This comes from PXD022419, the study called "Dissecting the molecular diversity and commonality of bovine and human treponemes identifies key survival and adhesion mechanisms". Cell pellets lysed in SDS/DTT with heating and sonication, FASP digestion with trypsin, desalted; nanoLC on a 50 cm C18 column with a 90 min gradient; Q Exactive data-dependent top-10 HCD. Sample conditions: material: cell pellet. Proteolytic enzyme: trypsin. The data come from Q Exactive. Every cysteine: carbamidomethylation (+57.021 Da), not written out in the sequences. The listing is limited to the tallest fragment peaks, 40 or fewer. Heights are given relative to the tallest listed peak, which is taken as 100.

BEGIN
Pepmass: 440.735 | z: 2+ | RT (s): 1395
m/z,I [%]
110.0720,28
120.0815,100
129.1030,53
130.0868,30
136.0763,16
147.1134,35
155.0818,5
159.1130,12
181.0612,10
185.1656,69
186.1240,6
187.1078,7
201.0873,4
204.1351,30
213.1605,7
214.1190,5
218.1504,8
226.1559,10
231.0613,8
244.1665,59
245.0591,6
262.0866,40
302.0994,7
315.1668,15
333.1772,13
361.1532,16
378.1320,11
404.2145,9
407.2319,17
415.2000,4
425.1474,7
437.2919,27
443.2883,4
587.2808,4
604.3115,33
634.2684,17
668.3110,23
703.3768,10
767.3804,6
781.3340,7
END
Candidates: {"LVNM(ox)YPK": 0.99}
Modifications: oxidation on M4; Molecular formula: C40H65N9O11S; Calculated monoisotopic mass: 879.4524 Da; Backbone bonds with an ion: 5 of 6; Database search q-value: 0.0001; Source protein: 4-phosphoerythronate dehydrogenase (pdxB, A0A0B7GX89); Location: 285-291; Neutral mass: 879.455 Da; Residues whose order the peaks leave open: N3-M4
Matched peaks: {"129.10": "y1-H2O", "130.09": "y1-NH3", "136.08": "Y immonium", "147.11": "y1", "185.17": "a2", "213.16": "b2", "226.16": "y2-H2O", "244.17": "y2", "361.15": "int. VNM(ox)", "407.23": "y3", "604.31": "y5-CH4SO", "668.31": "y5", "703.38": "y6-CH4SO", "767.38": "y6"}